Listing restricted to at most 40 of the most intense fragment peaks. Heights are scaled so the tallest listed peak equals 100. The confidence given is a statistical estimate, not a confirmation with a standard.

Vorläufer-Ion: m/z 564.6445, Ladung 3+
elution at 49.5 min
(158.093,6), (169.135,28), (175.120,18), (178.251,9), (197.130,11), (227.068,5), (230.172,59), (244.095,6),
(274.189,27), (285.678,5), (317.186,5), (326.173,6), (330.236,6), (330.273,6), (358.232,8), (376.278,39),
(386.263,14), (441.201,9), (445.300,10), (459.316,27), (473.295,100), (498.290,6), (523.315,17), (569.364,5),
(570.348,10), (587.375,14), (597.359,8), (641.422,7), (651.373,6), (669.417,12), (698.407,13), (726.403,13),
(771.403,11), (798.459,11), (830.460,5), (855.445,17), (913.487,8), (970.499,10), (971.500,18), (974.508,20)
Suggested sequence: DK[+229.1629]PVEDQQM[+15.9949]K[+229.1629]
Match confidence: 99%
Alternatives: none
Precursor error: +8.9 ppm
Backbone bonds with an ion: 8 of 9
Protein: Peptidyl-prolyl cis-trans isomerase (Dhaf_2997, B8FYU7)
Residues: 153-162
Protein's organism: Desulfitobacterium hafniense
Neutral mass: 1690.912 Da
Order taken from the database: D1-K2
Ions assigned:
y1	376.278
y2	523.315
y3	651.373
b2	473.295
b3	570.348
b3++	285.678
b4	669.417
b5	798.459
b6	913.487
y2-CH4SO	459.316
y3-CH4SO	587.375
y5-CH4SO	830.460
a2	445.300
a4	641.422
internal-PVE	326.173
internal-PVED	441.201
intact tag	230.172

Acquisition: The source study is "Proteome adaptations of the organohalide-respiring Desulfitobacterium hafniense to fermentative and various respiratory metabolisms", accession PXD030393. Species: Desulfitobacterium hafniense DCB-2. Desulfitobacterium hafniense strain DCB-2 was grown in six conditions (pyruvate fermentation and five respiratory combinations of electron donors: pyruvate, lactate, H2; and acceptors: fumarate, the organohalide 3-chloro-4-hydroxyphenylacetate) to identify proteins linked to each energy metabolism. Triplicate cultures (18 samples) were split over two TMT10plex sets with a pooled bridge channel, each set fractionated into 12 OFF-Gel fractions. Experimental condition: strain: DCB-2; material: cells; extract: OFF-Gel peptide fraction; fraction: 02. The proteins had been digested by trypsin. Instrument: Orbitrap Fusion Lumos, HCD.